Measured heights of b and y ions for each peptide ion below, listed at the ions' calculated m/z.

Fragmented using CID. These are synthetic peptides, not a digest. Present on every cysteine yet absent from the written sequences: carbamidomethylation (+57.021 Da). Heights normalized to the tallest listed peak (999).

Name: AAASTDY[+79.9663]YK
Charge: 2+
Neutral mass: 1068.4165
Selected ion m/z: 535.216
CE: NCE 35
   ProductMz      rel_int          Ion
     214.119          150          b3+
     301.151           90          b4+
     310.176           50          y2+
     385.144           30         y5++
     402.198           30          b5+
     428.660           20         y6++
     464.178          460         y7++
     499.697           90         y8++
     517.225          999          b6+
     553.206           80          y3+
     668.233          200          y4+
     760.255           20          b7+
     769.280          340          y5+
     856.312          470          y6+
     923.318           20          b8+
     927.350          410          y7+

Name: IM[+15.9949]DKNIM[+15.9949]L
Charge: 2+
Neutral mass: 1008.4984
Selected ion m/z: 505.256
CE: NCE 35
   ProductMz      rel_int          Ion
     261.127          120          b2+
     279.137          150          y2+
     366.191           30         b6++
     375.197           30         y6++
     376.154           40          b3+
     392.221           20          y3+
     439.709          999         b7++
     448.714          140         y7++
     618.292           60          b5+
     634.359           30          y5+
     731.376          250          b6+
     749.386          380          y6+
     878.411           50          b7+
     896.422           60          y7+

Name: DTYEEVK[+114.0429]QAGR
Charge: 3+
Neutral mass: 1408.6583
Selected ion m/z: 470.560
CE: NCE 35
   ProductMz      rel_int          Ion
     175.119           20          y1+
     216.122           20         y4++
     217.082          130          b2+
     232.140           80          y2+
     303.178          180          y3+
     337.191          350         y5++
     380.145           20          b3+
     386.725          130         y6++
     431.236          330          y4+
     451.246          220         y7++
     490.222          120         b7++
     509.188           20          b4+
     515.767          200         y8++
     554.251          110         b8++
     589.770           50         b9++
     597.299          999         y9++
     618.281           20        b10++
     638.230           60          b5+
     647.823          130        y10++
     673.374           20          y5+
     737.299          110          b6+

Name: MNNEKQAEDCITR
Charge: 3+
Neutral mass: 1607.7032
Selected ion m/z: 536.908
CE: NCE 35
   ProductMz      rel_int          Ion
     175.119           50          y1+
     246.091          150          b2+
     275.144           40         y4++
     276.167          280          y2+
     309.139           40         b5++
     332.658           70         y5++
     373.169           90         b6++
     389.251          260          y3+
     397.179           80         y6++
     408.687          140         b7++
     432.698          220         y7++
     473.208          240         b8++
     489.176           40          b4+
     496.727          150         y8++
     530.722          100         b9++
     549.281          280          y4+
     560.774           20         y9++
     610.737           70        b10++
     617.271          370          b5+
     625.296           30        y10++
     664.308          789          y5+
     667.279          170        b11++
     682.317          599        y11++
     717.803           60        b12++
     739.339          999        y12++
     745.330          150          b6+
     793.351          320          y6+
     816.367           80          b7+
     864.388          190          y7+
     945.409           50          b8+
     992.447           30          y8+
    1060.436           20          b9+

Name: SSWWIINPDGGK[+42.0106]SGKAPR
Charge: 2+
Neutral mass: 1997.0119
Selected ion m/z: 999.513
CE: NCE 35
   ProductMz      rel_int          Ion
     343.209           90          y3+
     361.151           30          b3+
     450.257           20         y9++
     471.304           10          y4+
     528.325           70          y5+
     547.230          140          b4+
     556.296           40        y11++
     613.318           70        y12++
     615.357          100          y6+
     660.314          180          b5+
     669.860           60        y13++
     692.338           40        b12++
     726.402           70        y14++
     735.854           40        b13++
     764.365           10        b14++
     773.398          130          b6+
     785.463           40          y7+
     819.442          160        y15++
     828.412          290        b15++
     842.484           80          y8+
     863.931           40        b16++
     887.441          110          b7+
     899.506          569          y9+
     912.457          140        b17++
     984.494           50          b8+
    1014.533          100         y10+
    1099.521           50          b9+
    1111.585          999         y11+
    1156.542           10         b10+
    1213.564           30         b11+
    1225.628          699         y12+
    1338.712          490         y13+
    1383.669           20         b12+
    1451.797          140         y14+
    1470.701           10         b13+
    1527.723           20         b14+
    1637.876           30         y15+
    1655.818          130         b15+
    1726.855           60         b16+

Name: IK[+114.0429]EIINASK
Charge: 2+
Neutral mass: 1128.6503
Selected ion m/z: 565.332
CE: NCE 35
   ProductMz      rel_int          Ion
     234.145           50          y2+
     305.182           50          y3+
     356.229          160          b2+
     419.225          190          y4+
     448.764           30         b7++
     485.272          170          b3+
     492.280           50         b8++
     508.790          529         y8++
     532.309          200          y5+
     598.356          110          b4+
     645.393          210          y6+
     711.440          120          b5+
     774.436          999          y7+
     825.483           30          b6+
     896.520           80          b7+
     983.552          100          b8+
    1016.573           40          y8+

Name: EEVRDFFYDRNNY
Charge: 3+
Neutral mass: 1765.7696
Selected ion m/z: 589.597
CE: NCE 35
   ProductMz      rel_int          Ion
     182.081           54          y1+
     296.124           27          y2+
     410.167           54          y3+
     422.683          405         y6++
     462.217           81         b7++
     496.217          162         y7++
     514.262           54          b4+
     543.748          108         b8++
     566.268          135          y4+
     569.751          162         y8++
     679.312          108        b10++
     681.295          540          y5+
     705.315          108        y10++
     736.334           81        b11++
     754.849          108        y11++
     776.357          162          b6+
     793.355          999        b12++
     844.358          729          y6+
     923.426           81          b7+
     991.427          108          y7+

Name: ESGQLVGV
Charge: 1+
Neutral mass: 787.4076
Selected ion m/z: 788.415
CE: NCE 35
   ProductMz      rel_int          Ion
     274.176           20          y3+
     387.260           20          y4+
     402.162           50          b4+
     515.319          220          y5+
     572.340           50          y6+
     614.314          999          b6+
     671.336          240          b7+

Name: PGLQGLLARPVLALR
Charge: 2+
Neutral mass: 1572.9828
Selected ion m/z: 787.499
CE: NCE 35
   ProductMz      rel_int          Ion
     268.166          100          b3+
     288.203           29          y2+
     359.240           71          y3+
     396.224          243          b4+
     412.777           29         y7++
     448.295           14         y8++
     453.246          114          b5+
     472.324           86          y4+
     502.306           29        b10++
     504.837           29         y9++
     551.840          100        b11++
     561.380           57        y10++
     566.330          200          b6+
     571.393           57          y5+
     589.890          128        y11++
     608.382          214        b12++
     643.901          285        b13++
     653.919          100        y12++
     668.445          999          y6+
     679.414          128          b7+
     700.443          128        b14++
     710.462           86        y13++
     738.972           71        y14++
     750.451          328          b8+
     824.547           43          y7+
     895.584           71          y8+
     906.552          542          b9+
    1003.605           29         b10+
    1008.668           43          y9+
    1102.673          143         b11+
    1121.752           29         y10+
    1178.773           29         y11+
    1215.757          143         b12+
    1286.794          214         b13+
    1399.878          714         b14+

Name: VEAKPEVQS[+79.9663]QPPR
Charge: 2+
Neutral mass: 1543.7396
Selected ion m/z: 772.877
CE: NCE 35
   ProductMz      rel_int          Ion
     229.118           60          b2+
     272.172           30          y2+
     300.155          120          b3+
     327.676           20         b6++
     369.224          759          y3+
     396.674           20         y6++
     428.250          160          b4+
     441.240           20         b8++
     497.283          220          y4+
     510.729           90         y8++
     525.303           70          b5+
     559.255          150         y9++
     588.768          110        b10++
     623.303          140        y10++
     654.346           70          b6+
     658.822          729        y11++
     664.281           80          y5+
     685.821           40        b12++
     723.343          150        y12++
     753.414          180          b7+
     792.340           30          y6+
     881.473           30          b8+
     891.408           50          y7+
    1020.451          280          y8+
    1048.471           10          b9+
    1117.504          999          y9+
    1176.530          290         b10+
    1245.599           20         y10+

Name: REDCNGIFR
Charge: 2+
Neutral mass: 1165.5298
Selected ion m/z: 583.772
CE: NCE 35
   ProductMz      rel_int          Ion
     175.119           97          y1+
     286.151           73          b2+
     303.672           73         y5++
     322.187          195          y2+
     338.129           24         b5++
     366.640           49         b6++
     383.687           49         y6++
     401.178          658          b3+
     423.182           49         b7++
     492.293           97          y4+
     496.716           97         b8++
     505.722           73         y8++
     561.209          658          b4+
     606.336           49          y5+
     675.252           97          b5+
     732.273           97          b6+
     766.366          999          y6+
     845.357          292          b7+
     881.393          146          y7+
     992.425          317          b8+
    1010.436          171          y8+

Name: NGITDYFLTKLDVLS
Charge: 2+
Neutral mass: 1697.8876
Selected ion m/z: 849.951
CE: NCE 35
   ProductMz      rel_int          Ion
     285.156           40          b3+
     386.203           10          b4+
     433.229           10          y4+
     501.230           20          b5+
     546.313           30          y5+
     577.298           30        b10++
     633.840           40        b11++
     657.353           90        y11++
     664.294           60          b6+
     674.408          150          y6+
     691.354          609        b12++
     740.888          999        b13++
     764.419           10        y13++
     775.456          200          y7+
     792.930           40        y14++
     797.430          769        b14++
     811.362          120          b7+
     888.540          100          y8+
     924.446          120          b8+
    1025.494          170          b9+
    1035.609          100          y9+
    1153.589           90         b10+
    1198.672           40         y10+
    1266.673          100         b11+
    1313.699           20         y11+
    1381.700          130         b12+
    1414.746          110         y12+
    1480.768          210         b13+

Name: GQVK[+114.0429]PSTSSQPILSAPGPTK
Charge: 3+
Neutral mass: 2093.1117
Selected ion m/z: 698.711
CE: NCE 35
   ProductMz      rel_int          Ion
     285.156          140          b3+
     285.666           20         y6++
     356.193           20         b6++
     385.724           10         y8++
     442.266           20         y9++
     490.792          999        y10++
     493.749           20         b9++
     499.287          410          y5+
     527.294          579          b4+
     554.822           40        y11++
     557.778          390        b10++
     570.325          310          y6+
     598.338           40        y12++
     606.304           60        b11++
     624.346           60          b5+
     641.854           60        y13++
     657.357          370          y7+
     662.846          220        b12++
     692.378           10        y14++
     711.378           40          b6+
     719.388          160        b13++
     735.894           10        y15++
     762.904          150        b14++
     770.441          350          y8+
     784.420          689        y16++
     798.423          280        b15++
     812.426           60          b7+
     846.949           10        b16++
     875.460           40        b17++
     883.525           80          y9+
     899.458           50          b8+
     905.489          330        y17++
     955.023          210        y18++
     974.510           40        b19++
     980.578          699         y10+
     986.490           40          b9+
    1108.636           20         y11+
    1114.549          330         b10+